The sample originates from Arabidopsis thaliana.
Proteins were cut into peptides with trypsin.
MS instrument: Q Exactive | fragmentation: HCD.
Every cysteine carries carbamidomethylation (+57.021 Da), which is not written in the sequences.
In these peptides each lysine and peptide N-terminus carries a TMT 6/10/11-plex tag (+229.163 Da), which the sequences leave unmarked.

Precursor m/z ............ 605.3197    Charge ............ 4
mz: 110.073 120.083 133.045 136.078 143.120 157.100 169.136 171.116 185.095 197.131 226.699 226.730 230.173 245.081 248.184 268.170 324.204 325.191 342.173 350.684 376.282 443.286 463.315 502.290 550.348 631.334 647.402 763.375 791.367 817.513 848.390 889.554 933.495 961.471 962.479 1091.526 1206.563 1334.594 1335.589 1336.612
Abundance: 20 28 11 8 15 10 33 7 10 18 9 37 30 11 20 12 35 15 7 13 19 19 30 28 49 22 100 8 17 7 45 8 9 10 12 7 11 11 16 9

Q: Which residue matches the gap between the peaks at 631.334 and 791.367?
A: It works out to 160.033, which fits cysteine (C) with carbamidomethylation (residue mass 160.031).

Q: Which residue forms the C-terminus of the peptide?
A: Lysine [K].

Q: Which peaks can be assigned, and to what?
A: 376.282 y1; 463.315 y2; 550.348 y3; 647.402 y4; 324.204 y4^2+; 817.513 y6; 502.290 b3; 631.334 b4; 791.367 b5; 848.390 b6; 961.471 b7; 1334.594 b10; 763.375 a5; 143.120 internal-GI-CO; 157.100 internal-PS-CO; 169.136 internal-PV-CO; 171.116 internal-GI; 185.095 internal-PS; 197.131 internal-PV; 245.081 internal-ED; 268.170 internal-PVA; 325.191 internal-PVAG; 133.045 C(cam) immonium; 230.173 cleaved tag; 962.479 b7 isotope; 1335.589 b10 isotope; 1336.612 b10 2nd isotope

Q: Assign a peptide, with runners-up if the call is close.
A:
1. GTNECGIEDEPVAGLPSSK (99%)